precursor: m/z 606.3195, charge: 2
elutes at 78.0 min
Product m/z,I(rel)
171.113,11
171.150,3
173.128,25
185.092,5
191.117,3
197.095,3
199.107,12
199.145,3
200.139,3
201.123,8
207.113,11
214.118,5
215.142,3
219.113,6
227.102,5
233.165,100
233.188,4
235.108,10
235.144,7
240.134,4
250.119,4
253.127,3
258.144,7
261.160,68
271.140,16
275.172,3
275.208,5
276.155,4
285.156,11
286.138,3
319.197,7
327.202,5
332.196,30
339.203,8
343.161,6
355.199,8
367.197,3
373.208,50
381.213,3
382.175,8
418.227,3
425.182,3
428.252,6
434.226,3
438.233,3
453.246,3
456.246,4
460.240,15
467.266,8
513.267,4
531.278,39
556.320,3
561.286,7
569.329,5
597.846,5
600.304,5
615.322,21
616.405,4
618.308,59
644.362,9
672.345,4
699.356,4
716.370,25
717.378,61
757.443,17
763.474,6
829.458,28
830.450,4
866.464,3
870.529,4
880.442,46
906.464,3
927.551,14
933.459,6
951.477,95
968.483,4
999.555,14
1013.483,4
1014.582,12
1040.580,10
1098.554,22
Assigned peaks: 276.155 -> y2, 373.208 -> y3, 460.240 -> y4, 561.286 -> y5, 618.308 -> y6, 717.378 -> y7, 880.442 -> y8, 951.477 -> y9, 1098.554 -> y10, 261.160 -> b2, 332.196 -> b3, 258.144 -> y2-H2O, 355.199 -> y3-H2O, 600.304 -> y6-H2O, 933.459 -> y9-H2O, 233.165 -> a2, 185.092 -> int. SP, 191.117 -> int. FA-CO, 207.113 -> int. AY-CO, 219.113 -> int. FA, 227.102 -> int. PE, 235.108 -> int. AY, 382.175 -> int. FAY
Proposed peptides:
1) LFAYVGTSPEK, probability 99%
Matched intensity: 58%
Backbone bonds with an ion: 9 of 10
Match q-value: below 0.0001
Source protein: Processing protease (ymxG, O67945)
Protein positions: 316-326
Neutral mass: 1210.624 Da
Stretches of unproven order: E10-K11
Likely also present: TPSGIIIPDTAK (2+, m/z 606.84): 199.107 -> b2, 286.138 -> b3, 319.197 -> y3, 343.161 -> b4, 434.226 -> y4, 456.246 -> b5, 531.278 -> y5, 569.329 -> b6, 644.362 -> y6, 757.443 -> y7, 870.529 -> y8, 927.551 -> y9, 1014.582 -> y10

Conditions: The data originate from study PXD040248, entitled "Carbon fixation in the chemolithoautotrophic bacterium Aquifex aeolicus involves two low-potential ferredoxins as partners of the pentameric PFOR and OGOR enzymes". The biological source of the sample is Aquifex aeolicus. Recorded for this sample: strain: VF5; material: cells; medium: SME mineral medium with H2/CO2 and thiosulfate; time: late exponential phase; extract: soluble fraction. Digestion was done with trypsin. Run on Q Exactive, fragmented with HCD.